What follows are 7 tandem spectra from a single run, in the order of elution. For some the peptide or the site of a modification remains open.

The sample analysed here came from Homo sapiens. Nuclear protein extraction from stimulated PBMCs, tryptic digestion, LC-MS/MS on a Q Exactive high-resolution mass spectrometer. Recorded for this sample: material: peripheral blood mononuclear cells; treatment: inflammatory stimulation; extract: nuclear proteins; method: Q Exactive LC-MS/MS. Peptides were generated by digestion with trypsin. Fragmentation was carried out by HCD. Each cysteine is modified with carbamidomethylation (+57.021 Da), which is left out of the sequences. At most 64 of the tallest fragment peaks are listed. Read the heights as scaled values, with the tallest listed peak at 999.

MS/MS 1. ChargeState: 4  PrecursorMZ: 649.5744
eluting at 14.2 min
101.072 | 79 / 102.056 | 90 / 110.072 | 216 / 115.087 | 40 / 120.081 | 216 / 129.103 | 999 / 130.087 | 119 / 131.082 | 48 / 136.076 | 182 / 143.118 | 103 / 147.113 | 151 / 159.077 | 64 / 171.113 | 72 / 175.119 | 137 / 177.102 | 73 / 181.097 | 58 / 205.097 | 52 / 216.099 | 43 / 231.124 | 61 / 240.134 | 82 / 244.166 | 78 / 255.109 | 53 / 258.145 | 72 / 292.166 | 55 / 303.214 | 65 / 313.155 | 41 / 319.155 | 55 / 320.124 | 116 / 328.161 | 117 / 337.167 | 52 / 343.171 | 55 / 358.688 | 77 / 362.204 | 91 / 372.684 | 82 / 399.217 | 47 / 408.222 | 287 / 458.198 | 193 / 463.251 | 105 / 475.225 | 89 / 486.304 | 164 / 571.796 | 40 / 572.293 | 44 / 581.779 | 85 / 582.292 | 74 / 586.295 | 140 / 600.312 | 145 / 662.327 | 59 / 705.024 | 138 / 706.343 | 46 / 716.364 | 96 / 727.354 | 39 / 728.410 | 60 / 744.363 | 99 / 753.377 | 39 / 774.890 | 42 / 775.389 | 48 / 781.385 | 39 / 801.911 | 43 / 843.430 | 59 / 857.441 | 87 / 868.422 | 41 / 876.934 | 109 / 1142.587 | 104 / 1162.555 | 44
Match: DRADKSAVGFDYKGEVEKHTSQK
Posterior probability: 99%
Ions assigned:
101.072 | 79 [imm Q] / 102.056 | 90 [imm E] / 110.072 | 216 [imm H] / 115.087 | 40 [none] / 120.081 | 216 [imm F] / 129.103 | 999 [y1-H2O] / 130.087 | 119 [y1-NH3] / 131.082 | 48 [int(SA-CO)] / 136.076 | 182 [imm Y] / 143.118 | 103 [int(AV-CO)] / 147.113 | 151 [y1] / 159.077 | 64 [int(SA)] / 171.113 | 72 [int(AV)] / 175.119 | 137 [none] / 177.102 | 73 [int(GF-CO)] / 181.097 | 58 [none] / 205.097 | 52 [int(GF)] / 216.099 | 43 [int(SQ)] / 231.124 | 61 [none] / 240.134 | 82 [none] / 244.166 | 78 [none] / 255.109 | 53 [b2-NH3] / 258.145 | 72 [y2-NH3] / 292.166 | 55 [int(YK)] / 303.214 | 65 [none] / 313.155 | 41 [none] / 319.155 | 55 [none] / 320.124 | 116 [int(GFD)] / 328.161 | 117 [b6-H2O 2+] / 337.167 | 52 [b6 2+] / 343.171 | 55 [b3] / 358.688 | 77 [none] / 362.204 | 91 [y3] / 372.684 | 82 [b7 2+] / 399.217 | 47 [none] / 408.222 | 287 [none] / 458.198 | 193 [b4] / 463.251 | 105 [y4] / 475.225 | 89 [none] / 486.304 | 164 [none] / 571.796 | 40 [y10 2+] / 572.293 | 44 [y10 2+ isotope] / 581.779 | 85 [b11 2+] / 582.292 | 74 [y5-H2O] / 586.295 | 140 [b5] / 600.312 | 145 [y5] / 662.327 | 59 [none] / 705.024 | 138 [none] / 706.343 | 46 [none] / 716.364 | 96 [a7] / 727.354 | 39 [b13 2+] / 728.410 | 60 [y6] / 744.363 | 99 [b7] / 753.377 | 39 [none] / 774.890 | 42 [y13 2+] / 775.389 | 48 [y21 3+] / 781.385 | 39 [none] / 801.911 | 43 [none] / 843.430 | 59 [b8] / 857.441 | 87 [y7] / 868.422 | 41 [y15-NH3 2+] / 876.934 | 109 [y15 2+] / 1142.587 | 104 [y10] / 1162.555 | 44 [b11]

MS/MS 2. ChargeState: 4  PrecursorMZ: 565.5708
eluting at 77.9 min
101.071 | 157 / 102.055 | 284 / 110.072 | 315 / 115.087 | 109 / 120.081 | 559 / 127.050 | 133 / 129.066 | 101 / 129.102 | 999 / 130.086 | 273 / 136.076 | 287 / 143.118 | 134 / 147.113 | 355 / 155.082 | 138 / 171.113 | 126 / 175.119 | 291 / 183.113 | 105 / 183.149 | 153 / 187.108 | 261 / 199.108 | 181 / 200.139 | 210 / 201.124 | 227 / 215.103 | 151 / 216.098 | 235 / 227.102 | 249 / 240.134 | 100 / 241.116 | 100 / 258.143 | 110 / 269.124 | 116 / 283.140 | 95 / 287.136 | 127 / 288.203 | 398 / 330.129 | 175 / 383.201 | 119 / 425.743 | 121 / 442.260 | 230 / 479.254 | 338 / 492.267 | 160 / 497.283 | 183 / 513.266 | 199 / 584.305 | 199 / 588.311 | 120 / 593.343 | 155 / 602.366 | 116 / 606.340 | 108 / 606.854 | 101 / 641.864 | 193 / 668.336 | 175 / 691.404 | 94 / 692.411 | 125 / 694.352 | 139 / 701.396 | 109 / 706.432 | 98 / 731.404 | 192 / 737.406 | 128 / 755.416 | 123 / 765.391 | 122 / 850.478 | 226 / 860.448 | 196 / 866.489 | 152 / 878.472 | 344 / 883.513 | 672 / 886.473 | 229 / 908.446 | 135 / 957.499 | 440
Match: GDLPREPLVATNLPGRGQLQK
Posterior probability: 90%
Ions assigned:
101.071 | 157 [imm Q] / 102.055 | 284 [imm E] / 110.072 | 315 [none] / 115.087 | 109 [none] / 120.081 | 559 [none] / 127.050 | 133 [none] / 129.066 | 101 [none] / 129.102 | 999 [y1-H2O] / 130.086 | 273 [y1-NH3] / 136.076 | 287 [none] / 143.118 | 134 [none] / 147.113 | 355 [y1] / 155.082 | 138 [none] / 171.113 | 126 [none] / 175.119 | 291 [none] / 183.113 | 105 [none] / 183.149 | 153 [none] / 187.108 | 261 [none] / 199.108 | 181 [none] / 200.139 | 210 [none] / 201.124 | 227 [none] / 215.103 | 151 [none] / 216.098 | 235 [none] / 227.102 | 249 [none] / 240.134 | 100 [none] / 241.116 | 100 [none] / 258.143 | 110 [a3] / 269.124 | 116 [int(ATN-H2O)] / 283.140 | 95 [none] / 287.136 | 127 [int(ATN)] / 288.203 | 398 [none] / 330.129 | 175 [none] / 383.201 | 119 [b7 2+] / 425.743 | 121 [none] / 442.260 | 230 [y8 2+] / 479.254 | 338 [none] / 492.267 | 160 [none] / 497.283 | 183 [none] / 513.266 | 199 [none] / 584.305 | 199 [none] / 588.311 | 120 [none] / 593.343 | 155 [int(PREPL)] / 602.366 | 116 [none] / 606.340 | 108 [y11 2+] / 606.854 | 101 [none] / 641.864 | 193 [y12 2+] / 668.336 | 175 [b6] / 691.404 | 94 [y13 2+] / 692.411 | 125 [int(PREPLV)] / 694.352 | 139 [none] / 701.396 | 109 [none] / 706.432 | 98 [none] / 731.404 | 192 [none] / 737.406 | 128 [b14 2+] / 755.416 | 123 [none] / 765.391 | 122 [b7] / 850.478 | 226 [a8] / 860.448 | 196 [none] / 866.489 | 152 [y8-NH3] / 878.472 | 344 [b8] / 883.513 | 672 [y8] / 886.473 | 229 [none] / 908.446 | 135 [none] / 957.499 | 440 [none]

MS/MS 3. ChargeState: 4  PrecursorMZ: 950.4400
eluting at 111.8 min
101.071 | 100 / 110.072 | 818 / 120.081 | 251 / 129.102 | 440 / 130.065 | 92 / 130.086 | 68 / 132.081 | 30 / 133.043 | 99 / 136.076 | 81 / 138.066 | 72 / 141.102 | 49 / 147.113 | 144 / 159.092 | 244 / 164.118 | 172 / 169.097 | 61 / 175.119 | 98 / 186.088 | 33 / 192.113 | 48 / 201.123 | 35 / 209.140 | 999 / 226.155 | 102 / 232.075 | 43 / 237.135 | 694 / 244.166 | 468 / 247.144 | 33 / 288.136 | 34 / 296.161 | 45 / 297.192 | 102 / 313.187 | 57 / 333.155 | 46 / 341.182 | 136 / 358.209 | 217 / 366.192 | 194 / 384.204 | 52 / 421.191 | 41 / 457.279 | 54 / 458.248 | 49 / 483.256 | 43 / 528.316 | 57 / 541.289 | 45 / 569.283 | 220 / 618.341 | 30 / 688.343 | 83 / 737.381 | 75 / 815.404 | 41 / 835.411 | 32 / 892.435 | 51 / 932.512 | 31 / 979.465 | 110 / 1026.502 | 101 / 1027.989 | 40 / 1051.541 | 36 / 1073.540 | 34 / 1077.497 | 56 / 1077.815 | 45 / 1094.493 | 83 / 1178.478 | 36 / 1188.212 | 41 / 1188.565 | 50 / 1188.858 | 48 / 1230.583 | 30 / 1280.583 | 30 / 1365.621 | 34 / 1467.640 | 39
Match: HVFGQPAKADQCYEDVRVSQTTWDSGFCAVNPK picked at isotope +1
Posterior probability: 50%
Close rivals: HVFGQPAKADQ[+0.9840]CYEDVRVSQTTWDSGFCAVNPK (prob. 35%); something unlisted (prob. 15%)
Ions assigned (first sequence):
101.071 | 100 [imm Q] / 110.072 | 818 [imm H] / 120.081 | 251 [imm F] / 129.102 | 440 [y1-H2O] / 130.065 | 92 [none] / 130.086 | 68 [y1-NH3] / 132.081 | 30 [none] / 133.043 | 99 [imm C(cam)] / 136.076 | 81 [imm Y] / 138.066 | 72 [none] / 141.102 | 49 [int(PA-CO)] / 147.113 | 144 [y1] / 159.092 | 244 [imm W] / 164.118 | 172 [none] / 169.097 | 61 [int(PA)] / 175.119 | 98 [none] / 186.088 | 33 [int(GQ)] / 192.113 | 48 [none] / 201.123 | 35 [none] / 209.140 | 999 [a2] / 226.155 | 102 [y2-H2O] / 232.075 | 43 [int(CA)] / 237.135 | 694 [b2] / 244.166 | 468 [y2] / 247.144 | 33 [int(VF)] / 288.136 | 34 [int(TW)] / 296.161 | 45 [none] / 297.192 | 102 [int(PAK)] / 313.187 | 57 [none] / 333.155 | 46 [int(FGQ)] / 341.182 | 136 [y3-NH3] / 358.209 | 217 [y3] / 366.192 | 194 [b3-H2O] / 384.204 | 52 [b3] / 421.191 | 41 [none] / 457.279 | 54 [y4] / 458.248 | 49 [none] / 483.256 | 43 [int(PAKAD)] / 528.316 | 57 [y5] / 541.289 | 45 [a5] / 569.283 | 220 [b5] / 618.341 | 30 [none] / 688.343 | 83 [y6] / 737.381 | 75 [b7] / 815.404 | 41 [none] / 835.411 | 32 [y7] / 892.435 | 51 [y8] / 932.512 | 31 [none] / 979.465 | 110 [y9] / 1026.502 | 101 [y18 2+] / 1027.989 | 40 [none] / 1051.541 | 36 [b10] / 1073.540 | 34 [none] / 1077.497 | 56 [none] / 1077.815 | 45 [none] / 1094.493 | 83 [y10] / 1178.478 | 36 [none] / 1188.212 | 41 [none] / 1188.565 | 50 [none] / 1188.858 | 48 [none] / 1230.583 | 30 [none] / 1280.583 | 30 [y11] / 1365.621 | 34 [none] / 1467.640 | 39 [none]

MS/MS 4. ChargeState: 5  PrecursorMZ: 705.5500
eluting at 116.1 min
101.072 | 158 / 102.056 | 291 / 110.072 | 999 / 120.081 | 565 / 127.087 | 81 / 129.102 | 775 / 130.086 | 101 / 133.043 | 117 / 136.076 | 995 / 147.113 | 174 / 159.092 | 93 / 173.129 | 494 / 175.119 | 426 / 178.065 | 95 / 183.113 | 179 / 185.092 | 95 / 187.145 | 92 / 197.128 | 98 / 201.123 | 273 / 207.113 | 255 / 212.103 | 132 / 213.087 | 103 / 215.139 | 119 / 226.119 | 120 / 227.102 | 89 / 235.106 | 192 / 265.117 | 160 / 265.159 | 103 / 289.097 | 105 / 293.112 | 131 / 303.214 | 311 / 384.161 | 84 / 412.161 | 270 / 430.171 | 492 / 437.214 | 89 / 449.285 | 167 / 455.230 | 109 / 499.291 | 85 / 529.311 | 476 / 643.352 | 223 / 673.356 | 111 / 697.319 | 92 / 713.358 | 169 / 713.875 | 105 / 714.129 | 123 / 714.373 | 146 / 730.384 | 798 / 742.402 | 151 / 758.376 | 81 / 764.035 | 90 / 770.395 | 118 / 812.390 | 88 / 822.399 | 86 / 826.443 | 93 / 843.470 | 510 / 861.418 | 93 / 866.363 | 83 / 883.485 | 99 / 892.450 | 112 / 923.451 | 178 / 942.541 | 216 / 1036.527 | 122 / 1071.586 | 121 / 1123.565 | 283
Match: EYHPDKN[+0.9840]PNAGDKFKEISFAYEVLSNPEKR
Posterior probability: 40%
Close rivals: EYHPDKNPN[+0.9840]AGDKFKEISFAYEVLSNPEKR (prob. 35%); EYHPDKNPNAGDKFKEISFAYEVLSNPEKR picked at isotope +1 (prob. 15%)
Ions assigned (first sequence):
101.072 | 158 [none] / 102.056 | 291 [a1] / 110.072 | 999 [imm H] / 120.081 | 565 [imm F] / 127.087 | 81 [none] / 129.102 | 775 [none] / 130.086 | 101 [none] / 133.043 | 117 [none] / 136.076 | 995 [imm Y] / 147.113 | 174 [none] / 159.092 | 93 [none] / 173.129 | 494 [int(IS-CO)] / 175.119 | 426 [y1] / 178.065 | 95 [none] / 183.113 | 179 [int(IS-H2O)] / 185.092 | 95 [int(PD-CO)] / 187.145 | 92 [none] / 197.128 | 98 [none] / 201.123 | 273 [int(IS)] / 207.113 | 255 [int(SF-CO)] / 212.103 | 132 [int(PN)] / 213.087 | 103 [int(PD)] / 215.139 | 119 [none] / 226.119 | 120 [none] / 227.102 | 89 [int(PE)] / 235.106 | 192 [int(SF)] / 265.117 | 160 [a2] / 265.159 | 103 [y4 2+] / 289.097 | 105 [none] / 293.112 | 131 [b2] / 303.214 | 311 [y2] / 384.161 | 84 [none] / 412.161 | 270 [b3-H2O] / 430.171 | 492 [b3] / 437.214 | 89 [none] / 449.285 | 167 [none] / 455.230 | 109 [none] / 499.291 | 85 [none] / 529.311 | 476 [y4] / 643.352 | 223 [y5] / 673.356 | 111 [none] / 697.319 | 92 [none] / 713.358 | 169 [y6-NH3] / 713.875 | 105 [none] / 714.129 | 123 [none] / 714.373 | 146 [none] / 730.384 | 798 [y6] / 742.402 | 151 [none] / 758.376 | 81 [none] / 764.035 | 90 [b20 3+] / 770.395 | 118 [y13 2+] / 812.390 | 88 [none] / 822.399 | 86 [none] / 826.443 | 93 [y7-NH3] / 843.470 | 510 [y7] / 861.418 | 93 [none] / 866.363 | 83 [none] / 883.485 | 99 [none] / 892.450 | 112 [none] / 923.451 | 178 [none] / 942.541 | 216 [y8] / 1036.527 | 122 [none] / 1071.586 | 121 [y9] / 1123.565 | 283 [none]

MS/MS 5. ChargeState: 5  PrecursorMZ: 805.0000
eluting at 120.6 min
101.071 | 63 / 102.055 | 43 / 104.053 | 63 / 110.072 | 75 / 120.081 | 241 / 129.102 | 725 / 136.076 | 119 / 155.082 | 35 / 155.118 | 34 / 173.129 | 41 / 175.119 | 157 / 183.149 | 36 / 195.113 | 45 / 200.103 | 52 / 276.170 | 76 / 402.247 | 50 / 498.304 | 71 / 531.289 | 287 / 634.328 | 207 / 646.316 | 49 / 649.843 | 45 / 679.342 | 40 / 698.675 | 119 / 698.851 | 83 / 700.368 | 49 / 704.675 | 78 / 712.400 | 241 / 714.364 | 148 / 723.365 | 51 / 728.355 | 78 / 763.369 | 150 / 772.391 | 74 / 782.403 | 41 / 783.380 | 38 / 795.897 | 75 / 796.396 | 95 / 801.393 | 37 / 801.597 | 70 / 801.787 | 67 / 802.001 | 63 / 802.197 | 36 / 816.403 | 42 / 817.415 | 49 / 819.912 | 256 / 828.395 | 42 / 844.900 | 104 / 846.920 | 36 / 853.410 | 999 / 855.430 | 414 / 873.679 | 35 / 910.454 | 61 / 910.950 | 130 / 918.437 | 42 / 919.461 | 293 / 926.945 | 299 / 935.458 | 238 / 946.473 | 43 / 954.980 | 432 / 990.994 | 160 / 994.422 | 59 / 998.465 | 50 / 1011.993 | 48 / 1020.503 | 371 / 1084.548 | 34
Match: RLVEVDSSRQQEYDFKMAQALEELRSQHDEQVR picked at isotope +1
Posterior probability: 90%
Ions assigned:
101.071 | 63 [imm Q] / 102.055 | 43 [imm E] / 104.053 | 63 [imm M] / 110.072 | 75 [imm H] / 120.081 | 241 [imm F] / 129.102 | 725 [none] / 136.076 | 119 [imm Y] / 155.082 | 35 [none] / 155.118 | 34 [none] / 173.129 | 41 [none] / 175.119 | 157 [y1] / 183.149 | 36 [none] / 195.113 | 45 [none] / 200.103 | 52 [int(AQ)] / 276.170 | 76 [int(FK)] / 402.247 | 50 [y3] / 498.304 | 71 [b4] / 531.289 | 287 [y4] / 634.328 | 207 [y10 2+] / 646.316 | 49 [y5] / 649.843 | 45 [b11 2+] / 679.342 | 40 [none] / 698.675 | 119 [none] / 698.851 | 83 [y11 2+] / 700.368 | 49 [none] / 704.675 | 78 [b17 3+] / 712.400 | 241 [b6] / 714.364 | 148 [b12 2+] / 723.365 | 51 [y18 3+] / 728.355 | 78 [b18 3+] / 763.369 | 150 [y12 2+] / 772.391 | 74 [y19 3+] / 782.403 | 41 [b7-NH3] / 783.380 | 38 [y6] / 795.897 | 75 [b13 2+] / 796.396 | 95 [b13 2+ isotope] / 801.393 | 37 [p-NH3 5+] / 801.597 | 70 [p-NH3 5+ isotope] / 801.787 | 67 [none] / 802.001 | 63 [none] / 802.197 | 36 [none] / 816.403 | 42 [none] / 817.415 | 49 [none] / 819.912 | 256 [y13 2+] / 828.395 | 42 [none] / 844.900 | 104 [b14-NH3 2+] / 846.920 | 36 [y14-NH3 2+] / 853.410 | 999 [b14 2+] / 855.430 | 414 [y14 2+] / 873.679 | 35 [none] / 910.454 | 61 [y15-H2O 2+] / 910.950 | 130 [y15-NH3 2+] / 918.437 | 42 [b23 3+] / 919.461 | 293 [y15 2+] / 926.945 | 299 [b15 2+] / 935.458 | 238 [none] / 946.473 | 43 [y16-NH3 2+] / 954.980 | 432 [y16 2+] / 990.994 | 160 [b16 2+] / 994.422 | 59 [none] / 998.465 | 50 [y8] / 1011.993 | 48 [y17-NH3 2+] / 1020.503 | 371 [y17 2+] / 1084.548 | 34 [y18 2+]

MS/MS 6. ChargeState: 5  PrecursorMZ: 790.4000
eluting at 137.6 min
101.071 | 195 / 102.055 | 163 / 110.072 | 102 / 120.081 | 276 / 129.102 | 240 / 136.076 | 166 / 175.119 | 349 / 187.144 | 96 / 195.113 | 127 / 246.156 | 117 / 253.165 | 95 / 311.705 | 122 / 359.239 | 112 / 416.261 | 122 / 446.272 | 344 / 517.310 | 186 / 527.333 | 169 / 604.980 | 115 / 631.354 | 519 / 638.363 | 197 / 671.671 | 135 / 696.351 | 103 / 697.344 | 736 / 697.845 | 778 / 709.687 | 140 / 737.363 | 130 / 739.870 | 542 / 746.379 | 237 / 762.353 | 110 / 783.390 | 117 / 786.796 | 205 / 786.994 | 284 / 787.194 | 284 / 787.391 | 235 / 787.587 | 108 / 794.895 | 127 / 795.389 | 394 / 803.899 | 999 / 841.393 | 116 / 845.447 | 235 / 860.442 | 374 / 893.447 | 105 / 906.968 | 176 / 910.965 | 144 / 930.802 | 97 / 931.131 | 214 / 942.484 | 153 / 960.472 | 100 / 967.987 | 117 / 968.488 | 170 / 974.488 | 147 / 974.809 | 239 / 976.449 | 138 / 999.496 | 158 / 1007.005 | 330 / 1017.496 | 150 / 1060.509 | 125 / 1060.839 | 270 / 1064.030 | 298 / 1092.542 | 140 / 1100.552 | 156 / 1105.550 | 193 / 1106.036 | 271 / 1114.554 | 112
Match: LREKLQEEMLQREEAENTLQSFRQDVDNASLAR picked at isotope +1
Posterior probability: 90%
Ions assigned:
101.071 | 195 [imm Q] / 102.055 | 163 [imm E] / 110.072 | 102 [none] / 120.081 | 276 [imm F] / 129.102 | 240 [none] / 136.076 | 166 [none] / 175.119 | 349 [y1] / 187.144 | 96 [none] / 195.113 | 127 [none] / 246.156 | 117 [y2] / 253.165 | 95 [b2-NH3] / 311.705 | 122 [b5-H2O 2+] / 359.239 | 112 [y3] / 416.261 | 122 [none] / 446.272 | 344 [y4] / 517.310 | 186 [y5] / 527.333 | 169 [b4] / 604.980 | 115 [b14 3+] / 631.354 | 519 [y6] / 638.363 | 197 [none] / 671.671 | 135 [b16 3+] / 696.351 | 103 [y12 2+] / 697.344 | 736 [none] / 697.845 | 778 [none] / 709.687 | 140 [b17 3+] / 737.363 | 130 [none] / 739.870 | 542 [y13 2+] / 746.379 | 237 [y7] / 762.353 | 110 [none] / 783.390 | 117 [none] / 786.796 | 205 [p-NH3 5+] / 786.994 | 284 [p-NH3 5+ isotope] / 787.194 | 284 [p-NH3 5+ 2nd isotope] / 787.391 | 235 [p-NH3 5+ 3rd isotope] / 787.587 | 108 [none] / 794.895 | 127 [y14-H2O 2+] / 795.389 | 394 [y14-NH3 2+] / 803.899 | 999 [y14 2+] / 841.393 | 116 [none] / 845.447 | 235 [y8] / 860.442 | 374 [y15 2+] / 893.447 | 105 [none] / 906.968 | 176 [b14 2+] / 910.965 | 144 [y16 2+] / 930.802 | 97 [y24 3+] / 931.131 | 214 [y24 3+ isotope] / 942.484 | 153 [b15 2+] / 960.472 | 100 [y9] / 967.987 | 117 [y17 2+] / 968.488 | 170 [y17 2+ isotope] / 974.488 | 147 [none] / 974.809 | 239 [none] / 976.449 | 138 [none] / 999.496 | 158 [none] / 1007.005 | 330 [b16 2+] / 1017.496 | 150 [y26 3+] / 1060.509 | 125 [y27 3+] / 1060.839 | 270 [y27 3+ isotope] / 1064.030 | 298 [b17 2+] / 1092.542 | 140 [none] / 1100.552 | 156 [none] / 1105.550 | 193 [b18-H2O 2+] / 1106.036 | 271 [b18-NH3 2+] / 1114.554 | 112 [b18 2+]

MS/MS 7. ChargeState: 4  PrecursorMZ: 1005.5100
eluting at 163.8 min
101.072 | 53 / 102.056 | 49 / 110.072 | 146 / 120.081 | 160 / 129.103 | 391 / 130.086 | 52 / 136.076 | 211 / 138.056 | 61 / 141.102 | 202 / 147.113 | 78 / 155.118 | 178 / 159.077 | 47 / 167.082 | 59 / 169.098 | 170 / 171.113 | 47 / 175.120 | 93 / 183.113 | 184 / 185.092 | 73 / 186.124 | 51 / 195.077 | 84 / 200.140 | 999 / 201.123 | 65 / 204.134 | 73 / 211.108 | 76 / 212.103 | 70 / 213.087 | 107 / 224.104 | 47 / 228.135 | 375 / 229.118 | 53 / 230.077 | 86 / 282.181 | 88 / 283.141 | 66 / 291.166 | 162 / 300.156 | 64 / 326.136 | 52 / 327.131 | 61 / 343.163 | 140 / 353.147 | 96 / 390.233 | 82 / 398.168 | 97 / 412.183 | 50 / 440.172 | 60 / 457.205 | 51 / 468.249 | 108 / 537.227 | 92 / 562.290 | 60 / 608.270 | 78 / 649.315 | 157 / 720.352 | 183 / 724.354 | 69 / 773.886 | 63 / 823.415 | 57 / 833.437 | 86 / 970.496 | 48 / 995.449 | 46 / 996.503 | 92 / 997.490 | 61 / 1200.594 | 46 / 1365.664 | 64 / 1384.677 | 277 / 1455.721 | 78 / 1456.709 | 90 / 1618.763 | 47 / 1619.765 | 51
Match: NIDNPALADIYTEHAHQVVVAKYAPSGFYIASGDVSGK picked at isotope +1
Posterior probability: 90%
Ions assigned:
101.072 | 53 [imm Q] / 102.056 | 49 [imm E] / 110.072 | 146 [imm H] / 120.081 | 160 [imm F] / 129.103 | 391 [y1-H2O] / 130.086 | 52 [y1-NH3] / 136.076 | 211 [imm Y] / 138.056 | 61 [none] / 141.102 | 202 [int(PA-CO)] / 147.113 | 78 [y1] / 155.118 | 178 [none] / 159.077 | 47 [int(AS)] / 167.082 | 59 [int(PS-H2O)] / 169.098 | 170 [int(PA)] / 171.113 | 47 [int(VA)] / 175.120 | 93 [none] / 183.113 | 184 [none] / 185.092 | 73 [int(PS)] / 186.124 | 51 [y2-H2O] / 195.077 | 84 [none] / 200.140 | 999 [a2] / 201.123 | 65 [int(ID-CO)] / 204.134 | 73 [y2] / 211.108 | 76 [b2-NH3] / 212.103 | 70 [int(NP)] / 213.087 | 107 [none] / 224.104 | 47 [none] / 228.135 | 375 [b2] / 229.118 | 53 [int(ID)] / 230.077 | 86 [int(DN)] / 282.181 | 88 [int(PAL)] / 283.141 | 66 [int(NPA)] / 291.166 | 162 [y3] / 300.156 | 64 [int(LAD)] / 326.136 | 52 [b3-NH3] / 327.131 | 61 [int(DNP)] / 343.163 | 140 [b3] / 353.147 | 96 [none] / 390.233 | 82 [y4] / 398.168 | 97 [int(DNPA)] / 412.183 | 50 [none] / 440.172 | 60 [none] / 457.205 | 51 [b4] / 468.249 | 108 [int(PALAD)] / 537.227 | 92 [b5-NH3] / 562.290 | 60 [y6] / 608.270 | 78 [b6-NH3] / 649.315 | 157 [y7] / 720.352 | 183 [y8] / 724.354 | 69 [none] / 773.886 | 63 [none] / 823.415 | 57 [none] / 833.437 | 86 [y9] / 970.496 | 48 [none] / 995.449 | 46 [none] / 996.503 | 92 [y10] / 997.490 | 61 [none] / 1200.594 | 46 [b11] / 1365.664 | 64 [none] / 1384.677 | 277 [y14] / 1455.721 | 78 [y15] / 1456.709 | 90 [none] / 1618.763 | 47 [y16] / 1619.765 | 51 [y16 isotope]